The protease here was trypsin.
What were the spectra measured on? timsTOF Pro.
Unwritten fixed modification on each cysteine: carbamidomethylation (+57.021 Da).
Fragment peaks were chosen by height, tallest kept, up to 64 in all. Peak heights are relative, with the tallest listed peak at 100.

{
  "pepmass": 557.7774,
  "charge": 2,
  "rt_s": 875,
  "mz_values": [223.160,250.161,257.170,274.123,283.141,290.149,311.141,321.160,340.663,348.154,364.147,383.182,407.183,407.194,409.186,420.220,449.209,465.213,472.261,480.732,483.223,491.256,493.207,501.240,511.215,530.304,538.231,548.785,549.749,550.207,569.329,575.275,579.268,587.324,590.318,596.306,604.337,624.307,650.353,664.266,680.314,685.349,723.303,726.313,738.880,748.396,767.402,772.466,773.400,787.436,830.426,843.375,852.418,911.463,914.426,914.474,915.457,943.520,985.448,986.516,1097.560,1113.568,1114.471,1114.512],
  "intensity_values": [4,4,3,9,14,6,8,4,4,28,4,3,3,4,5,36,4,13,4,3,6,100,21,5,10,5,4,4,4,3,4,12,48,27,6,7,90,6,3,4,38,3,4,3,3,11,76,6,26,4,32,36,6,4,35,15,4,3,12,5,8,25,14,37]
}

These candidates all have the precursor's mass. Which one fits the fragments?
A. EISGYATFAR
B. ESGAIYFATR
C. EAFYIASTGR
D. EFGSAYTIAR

The answer is EAFYIASTGR, option C. b and y ions matched in the spectrum: 0 for A, 0 for B, 8 for C and 0 for D.

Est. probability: 99%
Assignments:
283.141	internal-FY-CO
311.141	internal-FY
348.154	b3
420.220	y4
483.223	a4
491.256	y5
493.207	b4-H2O
511.215	b4
587.324	y6-NH3
596.306	a5
604.337	y6
624.307	b5
767.402	y7
914.474	y8